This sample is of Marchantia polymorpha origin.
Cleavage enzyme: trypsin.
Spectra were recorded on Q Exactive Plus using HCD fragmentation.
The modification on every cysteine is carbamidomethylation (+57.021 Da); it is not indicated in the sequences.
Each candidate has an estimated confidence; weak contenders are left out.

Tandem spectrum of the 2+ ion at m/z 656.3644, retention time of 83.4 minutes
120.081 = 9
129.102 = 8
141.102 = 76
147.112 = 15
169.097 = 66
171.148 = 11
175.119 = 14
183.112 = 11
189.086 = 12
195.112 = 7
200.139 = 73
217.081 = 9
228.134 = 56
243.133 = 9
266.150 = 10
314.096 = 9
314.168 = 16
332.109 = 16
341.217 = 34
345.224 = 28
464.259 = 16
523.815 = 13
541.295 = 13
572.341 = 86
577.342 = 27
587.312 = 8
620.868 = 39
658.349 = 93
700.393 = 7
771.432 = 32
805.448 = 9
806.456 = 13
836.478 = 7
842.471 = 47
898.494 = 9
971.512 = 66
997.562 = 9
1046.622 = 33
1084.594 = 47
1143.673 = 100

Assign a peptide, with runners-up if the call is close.
NLLEALPTDGLR - very strong

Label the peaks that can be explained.
175.119 = y1+; 189.086 = int(TD-CO); 200.139 = a2+; 217.081 = int(TD); 228.134 = b2+; 243.133 = int(LE); 314.168 = int(LEA); 341.217 = b3+; 345.224 = y3+; 541.295 = b5+; 658.349 = y6+; 771.432 = y7+; 842.471 = y8+; 971.512 = y9+; 1084.594 = y10+

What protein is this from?
Glycosyltransferase (Mp_6g15870, A0AAF6BSI2), residues 108 to 119 (shared; other genes: 1).

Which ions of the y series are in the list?
y1, y3, y6, y7, y8, y9 and y10.

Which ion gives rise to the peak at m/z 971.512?
m/z 971.512 is identified as y9+, representing the last 9 residues (EALPTDGLR), charge 1+.

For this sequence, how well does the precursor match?
Theory gives m/z 656.3670; the error is then -3.9 ppm.